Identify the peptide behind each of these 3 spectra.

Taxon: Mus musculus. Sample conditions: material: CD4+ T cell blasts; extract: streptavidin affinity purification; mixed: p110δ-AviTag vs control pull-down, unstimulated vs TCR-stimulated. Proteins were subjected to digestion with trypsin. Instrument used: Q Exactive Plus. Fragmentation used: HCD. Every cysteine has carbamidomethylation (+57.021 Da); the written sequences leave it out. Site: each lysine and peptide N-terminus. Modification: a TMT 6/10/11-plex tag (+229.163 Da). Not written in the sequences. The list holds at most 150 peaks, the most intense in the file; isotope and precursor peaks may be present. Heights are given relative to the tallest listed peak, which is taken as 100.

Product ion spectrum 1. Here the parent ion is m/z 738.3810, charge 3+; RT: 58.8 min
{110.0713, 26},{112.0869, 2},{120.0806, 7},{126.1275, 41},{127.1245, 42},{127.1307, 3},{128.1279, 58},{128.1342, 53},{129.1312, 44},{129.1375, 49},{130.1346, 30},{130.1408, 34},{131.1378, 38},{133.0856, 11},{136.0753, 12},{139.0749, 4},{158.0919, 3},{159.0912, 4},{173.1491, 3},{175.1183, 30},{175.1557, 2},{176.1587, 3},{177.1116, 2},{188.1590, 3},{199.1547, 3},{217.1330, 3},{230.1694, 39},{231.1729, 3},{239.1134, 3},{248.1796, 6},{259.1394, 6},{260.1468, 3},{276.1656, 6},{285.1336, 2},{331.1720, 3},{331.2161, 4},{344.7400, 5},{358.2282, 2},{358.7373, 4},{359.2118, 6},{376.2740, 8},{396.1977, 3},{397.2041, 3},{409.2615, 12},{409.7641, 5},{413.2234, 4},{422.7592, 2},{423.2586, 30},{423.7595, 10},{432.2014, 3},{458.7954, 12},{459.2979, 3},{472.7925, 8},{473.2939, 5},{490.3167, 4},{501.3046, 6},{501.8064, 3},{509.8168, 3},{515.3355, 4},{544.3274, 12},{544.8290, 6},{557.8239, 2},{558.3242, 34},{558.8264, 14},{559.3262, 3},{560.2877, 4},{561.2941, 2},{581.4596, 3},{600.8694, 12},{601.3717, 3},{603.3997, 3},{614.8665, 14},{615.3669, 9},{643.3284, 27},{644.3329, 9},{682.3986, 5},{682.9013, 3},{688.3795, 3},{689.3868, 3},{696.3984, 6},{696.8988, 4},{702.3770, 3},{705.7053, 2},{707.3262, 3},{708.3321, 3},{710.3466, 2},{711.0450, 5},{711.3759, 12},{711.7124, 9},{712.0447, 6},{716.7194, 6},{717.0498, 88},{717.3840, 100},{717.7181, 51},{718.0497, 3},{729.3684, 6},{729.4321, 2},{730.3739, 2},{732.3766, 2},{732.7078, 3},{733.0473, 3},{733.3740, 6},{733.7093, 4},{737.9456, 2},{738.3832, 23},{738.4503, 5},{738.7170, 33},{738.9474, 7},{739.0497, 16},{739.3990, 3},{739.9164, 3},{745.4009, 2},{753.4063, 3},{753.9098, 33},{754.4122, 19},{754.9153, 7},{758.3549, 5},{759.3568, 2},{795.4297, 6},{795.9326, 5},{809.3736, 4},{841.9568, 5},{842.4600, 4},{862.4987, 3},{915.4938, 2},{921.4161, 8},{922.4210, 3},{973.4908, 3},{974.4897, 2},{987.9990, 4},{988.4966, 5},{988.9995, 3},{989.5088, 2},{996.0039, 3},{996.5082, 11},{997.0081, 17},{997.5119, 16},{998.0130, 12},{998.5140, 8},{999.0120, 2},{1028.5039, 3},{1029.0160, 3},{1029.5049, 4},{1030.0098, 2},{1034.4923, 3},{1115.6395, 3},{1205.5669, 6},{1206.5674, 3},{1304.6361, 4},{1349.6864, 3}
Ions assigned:
y1 175.1183
y2 276.1656
y3 413.2234
y4 560.2877
y5 707.3262
b1 359.2118
b2 2+ 358.7373
b3 2+ 423.2586
b4 2+ 472.7925
b5 2+ 501.3046
b6 1115.6395
b6 2+ 558.3242
b7 2+ 614.8665
b8 2+ 696.3984
b9 2+ 753.9098
y1-NH3 158.0919
y2-NH3 259.1394
y3-NH3 396.1977
y5-CH4SO 643.3284
y6-CH4SO 758.3549
y7-CH4SO 921.4161
y10-CH4SO 1205.5669
y11-CH4SO 1304.6361
b9-NH3 2+ 745.4009
a1 331.2161
parent-CH4SO 3+ 717.0498
parent-H2O 3+ 732.3766
parent-NH3 3+ 732.7078
parent 3+ 738.3832
immonium H 110.0713
immonium R-NH3 112.0869
immonium F 120.0806
immonium Y 136.0753
intact tag 230.1694
reporter ion 126.1275
reporter ion 127.1245
reporter ion 127.1307
reporter ion 128.1279
reporter ion 128.1342
reporter ion 129.1312
reporter ion 129.1375
reporter ion 130.1346
reporter ion 130.1408
reporter ion 131.1378
intact tag isotope 231.1729
b3 2+ isotope 423.7595
b4 2+ isotope 473.2939
b5 2+ isotope 501.8064
b6 2+ isotope 558.8264
b6 2+ 2nd isotope 559.3262
y4 isotope 561.2941
b7 2+ isotope 615.3669
y5-CH4SO isotope 644.3329
b8 2+ isotope 696.8988
y5 isotope 708.3321
parent-CH4SO 3+ isotope 717.3840
parent-CH4SO 3+ 2nd isotope 717.7181
parent-CH4SO 3+ 3rd isotope 718.0497
parent-NH3 3+ isotope 733.0473
parent 3+ isotope 738.7170
parent 3+ 2nd isotope 739.0497
b9 2+ isotope 754.4122
b9 2+ 2nd isotope 754.9153
y6-CH4SO isotope 759.3568
y7-CH4SO isotope 922.4210
y10-CH4SO isotope 1206.5674
Putative peptide: EKEVGNLYDM[Oxidation]FHTR
Conf.: very strong, 99%
From protein: Deoxynucleoside triphosphate triphosphohydrolase SAMHD1 (Samhd1, Q60710); Position in protein: 396-409; Measured neutral mass: 2212.121 Da

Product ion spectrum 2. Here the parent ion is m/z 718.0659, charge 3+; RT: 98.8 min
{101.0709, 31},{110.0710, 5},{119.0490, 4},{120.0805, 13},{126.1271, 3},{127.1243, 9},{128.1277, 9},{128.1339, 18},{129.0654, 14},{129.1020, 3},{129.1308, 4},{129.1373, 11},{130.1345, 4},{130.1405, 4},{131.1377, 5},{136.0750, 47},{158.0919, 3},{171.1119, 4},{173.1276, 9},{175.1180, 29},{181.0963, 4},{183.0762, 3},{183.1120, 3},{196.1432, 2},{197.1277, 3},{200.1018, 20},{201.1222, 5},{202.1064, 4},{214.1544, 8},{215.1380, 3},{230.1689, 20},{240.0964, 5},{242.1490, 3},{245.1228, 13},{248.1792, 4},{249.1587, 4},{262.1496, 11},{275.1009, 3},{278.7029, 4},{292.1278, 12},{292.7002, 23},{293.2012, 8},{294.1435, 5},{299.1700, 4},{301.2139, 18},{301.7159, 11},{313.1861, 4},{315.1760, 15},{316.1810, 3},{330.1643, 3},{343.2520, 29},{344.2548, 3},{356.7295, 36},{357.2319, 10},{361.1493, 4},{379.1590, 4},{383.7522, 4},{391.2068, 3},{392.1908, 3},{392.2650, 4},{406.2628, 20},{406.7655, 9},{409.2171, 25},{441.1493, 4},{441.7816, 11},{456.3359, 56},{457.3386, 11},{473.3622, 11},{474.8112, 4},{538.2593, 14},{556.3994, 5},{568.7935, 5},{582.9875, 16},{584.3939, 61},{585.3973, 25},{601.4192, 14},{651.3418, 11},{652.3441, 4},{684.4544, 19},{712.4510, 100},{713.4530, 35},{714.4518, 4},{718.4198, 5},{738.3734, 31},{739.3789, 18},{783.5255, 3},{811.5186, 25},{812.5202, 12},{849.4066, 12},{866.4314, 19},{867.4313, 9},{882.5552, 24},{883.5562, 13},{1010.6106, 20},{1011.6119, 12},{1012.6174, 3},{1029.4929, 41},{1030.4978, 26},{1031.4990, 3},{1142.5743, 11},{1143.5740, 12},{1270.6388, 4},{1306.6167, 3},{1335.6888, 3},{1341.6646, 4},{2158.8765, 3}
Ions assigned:
y1 175.1180
y2 262.1496
y3 409.2171
y4 538.2593
y5 651.3418
y6 738.3734
y7 866.4314
y8 1029.4929
y9 1142.5743
y10 1270.6388
y11 1341.6646
b1 343.2520
b2 456.3359
b3 584.3939
b4 712.4510
b5 811.5186
b6 882.5552
b7 1010.6106
y1-NH3 158.0919
y2-NH3 245.1228
y3-H2O 391.2068
y3-NH3 392.1908
y7-NH3 849.4066
a3 556.3994
a4 684.4544
a5 783.5255
int. VA 171.1119
int. SI-CO 173.1276
int. SI-H2O 183.1120
int. AQ 200.1018
int. SI 201.1222
int. LQ-CO 214.1544
int. LQ 242.1490
int. YQ 292.1278
int. QVA 299.1700
int. AQI 313.1861
int. SIE 330.1643
int. YQS-H2O 361.1493
int. YQS 379.1590
immonium Q 101.0709
immonium F 120.0805
immonium Y 136.0750
intact tag 230.1689
reporter ion 126.1271
reporter ion 127.1243
reporter ion 128.1277
reporter ion 128.1339
reporter ion 129.1308
reporter ion 129.1373
reporter ion 130.1345
reporter ion 130.1405
reporter ion 131.1377
b1 isotope 344.2548
b2 isotope 457.3386
b3 isotope 585.3973
y5 isotope 652.3441
b4 isotope 713.4530
b4 2nd isotope 714.4518
y6 isotope 739.3789
b5 isotope 812.5202
y7 isotope 867.4313
b6 isotope 883.5562
b7 isotope 1011.6119
b7 2nd isotope 1012.6174
y8 isotope 1030.4978
y8 2nd isotope 1031.4990
y9 isotope 1143.5740
Putative peptide: LLQQVAQIYQSIEFSR
Conf.: very strong, 99%
From protein: Eukaryotic translation initiation factor 3 subunit A (Eif3a, P23116); Position in protein: 439-454; Measured neutral mass: 2151.176 Da

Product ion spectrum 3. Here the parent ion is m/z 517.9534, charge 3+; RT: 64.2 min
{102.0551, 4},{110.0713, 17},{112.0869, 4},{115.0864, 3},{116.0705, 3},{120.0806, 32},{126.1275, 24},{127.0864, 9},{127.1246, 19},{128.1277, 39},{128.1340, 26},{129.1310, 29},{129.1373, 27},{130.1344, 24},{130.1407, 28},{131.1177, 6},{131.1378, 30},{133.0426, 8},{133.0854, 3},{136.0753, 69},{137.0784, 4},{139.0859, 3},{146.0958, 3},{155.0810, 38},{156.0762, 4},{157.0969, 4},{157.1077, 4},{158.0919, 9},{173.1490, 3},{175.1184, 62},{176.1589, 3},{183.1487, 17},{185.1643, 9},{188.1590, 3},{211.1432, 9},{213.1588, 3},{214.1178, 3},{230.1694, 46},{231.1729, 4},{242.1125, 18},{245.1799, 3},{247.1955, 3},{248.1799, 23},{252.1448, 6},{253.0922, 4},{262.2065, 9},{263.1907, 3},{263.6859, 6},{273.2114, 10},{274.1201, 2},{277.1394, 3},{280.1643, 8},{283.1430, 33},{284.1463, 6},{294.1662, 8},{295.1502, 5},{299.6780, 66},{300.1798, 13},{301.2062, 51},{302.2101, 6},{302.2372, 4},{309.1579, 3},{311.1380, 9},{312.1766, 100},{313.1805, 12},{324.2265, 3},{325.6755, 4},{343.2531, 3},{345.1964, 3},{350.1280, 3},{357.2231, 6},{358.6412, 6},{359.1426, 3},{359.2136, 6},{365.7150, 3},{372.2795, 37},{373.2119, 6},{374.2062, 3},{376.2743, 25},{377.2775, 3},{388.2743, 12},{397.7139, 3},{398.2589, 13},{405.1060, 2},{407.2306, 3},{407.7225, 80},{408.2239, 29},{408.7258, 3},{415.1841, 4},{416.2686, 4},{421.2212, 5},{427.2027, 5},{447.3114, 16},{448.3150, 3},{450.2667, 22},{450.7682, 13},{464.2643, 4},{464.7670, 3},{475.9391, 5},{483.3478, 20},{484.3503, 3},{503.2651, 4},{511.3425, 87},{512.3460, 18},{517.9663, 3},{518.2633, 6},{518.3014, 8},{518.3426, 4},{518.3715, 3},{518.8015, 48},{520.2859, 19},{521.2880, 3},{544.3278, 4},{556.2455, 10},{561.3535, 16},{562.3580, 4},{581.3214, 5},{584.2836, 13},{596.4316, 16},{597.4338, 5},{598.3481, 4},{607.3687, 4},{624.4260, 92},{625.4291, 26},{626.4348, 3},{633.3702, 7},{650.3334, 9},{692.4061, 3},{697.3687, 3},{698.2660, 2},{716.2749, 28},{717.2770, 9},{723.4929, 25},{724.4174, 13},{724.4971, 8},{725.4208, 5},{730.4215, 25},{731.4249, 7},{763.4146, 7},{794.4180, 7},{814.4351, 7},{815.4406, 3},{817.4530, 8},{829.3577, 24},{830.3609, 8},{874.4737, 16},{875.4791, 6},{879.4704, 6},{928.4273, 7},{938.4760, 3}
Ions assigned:
y1 175.1184
y2 312.1766
y3 427.2027
y4 556.2455
y5 716.2749
y5 2+ 358.6412
y6 829.3577
y6 2+ 415.1841
y7 928.4273
b1 301.2062
b2 398.2589
b3 511.3425
b4 624.4260
b5 723.4929
y1-H2O 157.1077
y1-NH3 158.0919
y2-H2O 294.1662
y2-NH3 295.1502
y5-H2O 698.2660
y5-NH3 2+ 350.1280
a1 273.2114
a3 483.3478
a4 596.4316
int. PLL 324.2265
int. CED 405.1060
immonium E 102.0551
immonium H 110.0713
immonium R-NH3 112.0869
immonium C(cam) 133.0426
intact tag 230.1694
reporter ion 126.1275
reporter ion 127.1246
reporter ion 128.1277
reporter ion 128.1340
reporter ion 129.1310
reporter ion 129.1373
reporter ion 130.1344
reporter ion 130.1407
reporter ion 131.1378
intact tag isotope 231.1729
b1 isotope 302.2101
y2 isotope 313.1805
y5 2+ isotope 359.1426
a3 isotope 484.3503
b3 isotope 512.3460
a4 isotope 597.4338
b4 isotope 625.4291
b4 2nd isotope 626.4348
y5 isotope 717.2770
b5 isotope 724.4971
y6 isotope 830.3609
Putative peptide: APLLVLCEDHR
Conf.: very strong, 99%
From protein: Histone-lysine N-methyltransferase EHMT1 (Ehmt1, Q5DW34); Position in protein: 569-579; Measured neutral mass: 1550.838 Da